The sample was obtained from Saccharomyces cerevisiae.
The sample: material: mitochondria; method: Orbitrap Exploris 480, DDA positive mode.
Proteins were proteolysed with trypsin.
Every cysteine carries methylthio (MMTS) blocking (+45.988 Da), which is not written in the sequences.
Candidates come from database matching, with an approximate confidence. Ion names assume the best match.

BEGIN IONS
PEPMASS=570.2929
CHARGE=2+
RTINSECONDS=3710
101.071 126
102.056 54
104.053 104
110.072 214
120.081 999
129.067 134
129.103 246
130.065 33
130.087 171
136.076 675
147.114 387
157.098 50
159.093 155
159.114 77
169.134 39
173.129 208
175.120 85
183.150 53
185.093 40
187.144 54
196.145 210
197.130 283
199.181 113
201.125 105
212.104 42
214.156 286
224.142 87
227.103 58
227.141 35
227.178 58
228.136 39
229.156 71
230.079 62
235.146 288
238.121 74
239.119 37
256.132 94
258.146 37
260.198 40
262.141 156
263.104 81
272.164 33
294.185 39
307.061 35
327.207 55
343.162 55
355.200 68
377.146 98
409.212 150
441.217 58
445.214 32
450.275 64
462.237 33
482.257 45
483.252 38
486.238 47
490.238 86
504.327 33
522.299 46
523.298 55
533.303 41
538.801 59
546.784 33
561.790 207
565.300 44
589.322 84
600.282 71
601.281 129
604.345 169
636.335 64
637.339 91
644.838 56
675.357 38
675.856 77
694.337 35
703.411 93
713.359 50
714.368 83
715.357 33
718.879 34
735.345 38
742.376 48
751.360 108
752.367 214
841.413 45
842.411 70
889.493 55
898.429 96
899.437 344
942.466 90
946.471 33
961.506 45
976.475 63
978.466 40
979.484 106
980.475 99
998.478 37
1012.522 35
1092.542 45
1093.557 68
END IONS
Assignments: y1 +K (147.114), y2 +D (262.141), y3 +F (409.212), y4 +L (522.299), y5 +N (636.335), y6 +D (751.360), y7 +F (898.429), y1-H2O (129.103), y1-NH3 (130.087), b2-H2O (224.142), b4-H2O (486.238), b5-H2O (600.282), b6-H2O (713.359), a1 (101.071), a2 (214.156), DNL internal (343.162), FDN internal (377.146), imm. F (120.081)
Top candidate: QIFDNLFDK
Chance of being right: 99%
Formula: C53H78N12O16; Monoisotopic mass: 1138.5659 Da; Error: +4.7 ppm; Intensity explained: 31%; Bond coverage: 7 of 8; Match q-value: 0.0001; From protein: Isocitrate dehydrogenase [NADP] (IDP3, P53982); Residues: 225-233; Species: Saccharomyces cerevisiae; Order taken from the database: Q1-I2
Likely interfering peptide: VYPSAVLHFEDFGVK, charge 3, m/z 569.96; its peaks: y4 (450.275), y5 (565.300), y7 (841.413), y8 (978.466)